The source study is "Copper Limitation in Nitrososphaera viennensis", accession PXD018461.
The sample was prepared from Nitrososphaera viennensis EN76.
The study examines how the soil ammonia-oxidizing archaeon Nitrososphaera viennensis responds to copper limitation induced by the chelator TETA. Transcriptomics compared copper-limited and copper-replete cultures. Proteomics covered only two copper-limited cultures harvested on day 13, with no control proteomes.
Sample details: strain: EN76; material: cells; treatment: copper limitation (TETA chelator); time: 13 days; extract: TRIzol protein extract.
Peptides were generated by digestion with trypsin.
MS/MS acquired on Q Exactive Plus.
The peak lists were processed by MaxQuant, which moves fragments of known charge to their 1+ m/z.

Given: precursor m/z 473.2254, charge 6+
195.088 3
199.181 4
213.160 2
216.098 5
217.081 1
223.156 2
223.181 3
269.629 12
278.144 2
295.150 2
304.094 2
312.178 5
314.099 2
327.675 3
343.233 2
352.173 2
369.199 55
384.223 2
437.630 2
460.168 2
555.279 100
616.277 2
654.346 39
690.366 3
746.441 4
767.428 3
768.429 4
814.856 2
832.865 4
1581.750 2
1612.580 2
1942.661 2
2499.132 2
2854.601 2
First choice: SQDEEHIGHVMKEMDGMIIVWGHR
Reliability: high
Also possible: none found
Modified residues: none
Formula: C121H188N36O37S3
Share of listed intensity explained: 85%
Bonds covered: 7 of 23
Protein match: Uncharacterized protein (NVIE_010650, A0A060HNZ6)
Species: Nitrososphaera viennensis
Measured neutral mass: 2833.309 Da
Residues whose order the peaks leave open: S1-Q2, D3-E4, E5-I18, H23-R24
Assignments: 195.088 internal GH, 213.160 internal IV, 216.098 b2, 269.629 y4-NH3++, 278.144 y4++, 295.150 y2-NH3, 304.094 internal MDG, 312.178 y2, 314.099 b3-NH3, 327.675 y5++, 352.173 y3-NH3, 369.199 y3, 384.223 y6++, 460.168 b4, 555.279 y4, 654.346 y5, 767.428 y6